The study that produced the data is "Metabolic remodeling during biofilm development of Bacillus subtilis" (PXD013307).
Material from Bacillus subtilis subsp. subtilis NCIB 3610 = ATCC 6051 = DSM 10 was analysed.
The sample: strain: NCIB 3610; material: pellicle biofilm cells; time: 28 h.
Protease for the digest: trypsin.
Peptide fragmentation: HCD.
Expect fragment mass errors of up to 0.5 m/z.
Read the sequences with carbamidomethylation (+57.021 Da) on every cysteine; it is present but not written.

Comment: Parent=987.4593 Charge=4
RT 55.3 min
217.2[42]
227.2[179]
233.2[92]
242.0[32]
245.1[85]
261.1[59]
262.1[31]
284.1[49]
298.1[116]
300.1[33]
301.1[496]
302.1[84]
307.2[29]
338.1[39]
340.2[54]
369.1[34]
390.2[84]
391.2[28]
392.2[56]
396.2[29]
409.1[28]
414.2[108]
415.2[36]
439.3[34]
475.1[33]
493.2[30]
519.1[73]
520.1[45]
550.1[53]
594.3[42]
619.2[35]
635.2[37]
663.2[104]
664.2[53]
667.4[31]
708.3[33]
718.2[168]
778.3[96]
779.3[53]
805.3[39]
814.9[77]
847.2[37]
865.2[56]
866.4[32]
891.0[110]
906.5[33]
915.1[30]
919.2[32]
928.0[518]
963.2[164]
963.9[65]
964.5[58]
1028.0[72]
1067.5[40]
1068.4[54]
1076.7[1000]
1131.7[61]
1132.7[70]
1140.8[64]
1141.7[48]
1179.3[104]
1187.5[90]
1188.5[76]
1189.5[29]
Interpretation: NGEIPFFTGIDSPYEEPEAPELVLDSGQHDREACK
Chance of being right: 90%
Precursor error: +2.0 ppm
Intensity explained: 28%
Backbone bonds with an ion: 10 of 34
Protein: Probable adenylyl-sulfate kinase (cysC, O34577)
Protein positions: 151-185
Organism: Bacillus subtilis
Order not fixed by the main ion series: N1-E3, P5-F7, G9-E16, P17-E18, A19-D25, S26-H29, R31-A33, C34-K35
Ions assigned:
mz,ion
301.1,b3
718.2,y19^3+
963.2,y17^2+
414.2,b4
663.2,y5
778.3,y6
1187.5,y10
1188.5,y10 13C
664.2,y5 13C
779.3,y6 13C
284.1,b3-NH3
805.3,b7
415.2,b4 13C
906.5,b8
396.2,b4-H2O
307.2,y2